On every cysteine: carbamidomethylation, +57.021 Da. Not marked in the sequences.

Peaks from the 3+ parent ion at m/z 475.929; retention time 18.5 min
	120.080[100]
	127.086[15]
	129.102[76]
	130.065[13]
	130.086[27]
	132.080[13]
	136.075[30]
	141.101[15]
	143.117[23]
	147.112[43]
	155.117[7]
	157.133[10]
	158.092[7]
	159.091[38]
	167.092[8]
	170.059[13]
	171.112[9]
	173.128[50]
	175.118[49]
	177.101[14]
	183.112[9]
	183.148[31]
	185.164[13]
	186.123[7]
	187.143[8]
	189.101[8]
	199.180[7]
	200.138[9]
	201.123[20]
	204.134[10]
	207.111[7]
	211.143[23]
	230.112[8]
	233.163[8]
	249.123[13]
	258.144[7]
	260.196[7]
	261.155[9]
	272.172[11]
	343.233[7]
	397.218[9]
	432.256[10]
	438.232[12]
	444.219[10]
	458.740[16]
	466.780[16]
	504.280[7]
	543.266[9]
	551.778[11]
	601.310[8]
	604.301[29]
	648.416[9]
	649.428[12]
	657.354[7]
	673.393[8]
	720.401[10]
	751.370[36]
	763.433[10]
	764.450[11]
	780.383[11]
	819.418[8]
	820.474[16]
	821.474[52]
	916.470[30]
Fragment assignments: y1-H2O (129.102); y1-NH3 (130.086); y1 (147.112); immonium W (159.091); a2 (183.148); b2 (211.143); y2-NH3 (258.144); y11(3+) (438.232); y8(2+) (458.740); y9-NH3(2+) (543.266); y9(2+) (551.778); y7 (819.418); y8 (916.470)
Top hit: LPLWPSKEEAQK (near certain)
PTMs: none
Elemental formula: C66H104N16O19
Explained intensity: 29%
Cleavages seen: 6 of 11
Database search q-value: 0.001
Residues the ladder does not order: S6-Q11

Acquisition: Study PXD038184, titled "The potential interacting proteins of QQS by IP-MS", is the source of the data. Source species: Arabidopsis thaliana. Proteins were cut into peptides with trypsin. Instrument: LTQ; fragmentation: HCD.